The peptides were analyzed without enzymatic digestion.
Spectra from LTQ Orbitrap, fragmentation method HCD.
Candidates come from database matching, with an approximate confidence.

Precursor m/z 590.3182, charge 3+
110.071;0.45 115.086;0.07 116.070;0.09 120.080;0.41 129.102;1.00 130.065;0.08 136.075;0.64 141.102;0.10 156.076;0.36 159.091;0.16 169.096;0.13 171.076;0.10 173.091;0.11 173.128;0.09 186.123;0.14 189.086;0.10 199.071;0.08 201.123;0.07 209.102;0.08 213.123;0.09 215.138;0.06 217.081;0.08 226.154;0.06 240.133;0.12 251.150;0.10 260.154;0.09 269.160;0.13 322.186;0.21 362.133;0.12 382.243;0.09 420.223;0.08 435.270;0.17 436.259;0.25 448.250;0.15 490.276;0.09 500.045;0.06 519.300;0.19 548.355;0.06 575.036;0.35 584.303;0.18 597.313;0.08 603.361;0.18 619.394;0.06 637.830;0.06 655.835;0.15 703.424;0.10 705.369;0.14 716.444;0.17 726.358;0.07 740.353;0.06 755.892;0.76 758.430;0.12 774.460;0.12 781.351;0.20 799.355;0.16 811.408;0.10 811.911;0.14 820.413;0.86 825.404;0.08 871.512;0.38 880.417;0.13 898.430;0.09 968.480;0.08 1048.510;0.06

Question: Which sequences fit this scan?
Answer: ESYAGKYVPAIAHLIH, confident, 99%

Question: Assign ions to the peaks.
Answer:
* 136.075 = immonium Y
* 110.071 = immonium H
* 871.512 = y8
* 156.076 = y1
* 436.259 = y8 2+
* 322.186 = int. IAH
* 781.351 = b7-H2O
* 519.300 = y4
* 603.361 = int. PAIAHL
* 435.270 = int. IAHL
* 799.355 = b7
* 880.417 = b8-H2O
* 269.160 = y2
* 774.460 = y7
* 362.133 = b3-H2O
* 189.086 = a2
* 703.424 = y6
* 251.150 = y2-H2O
* 260.154 = y4 2+
* 382.243 = y3
* 898.430 = b8
* 490.276 = int. PAIAH
* 199.071 = b2-H2O
* 420.223 = int. YAGK
* 217.081 = b2
* 1048.510 = b10-H2O

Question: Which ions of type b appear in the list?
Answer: b2, b7 and b8.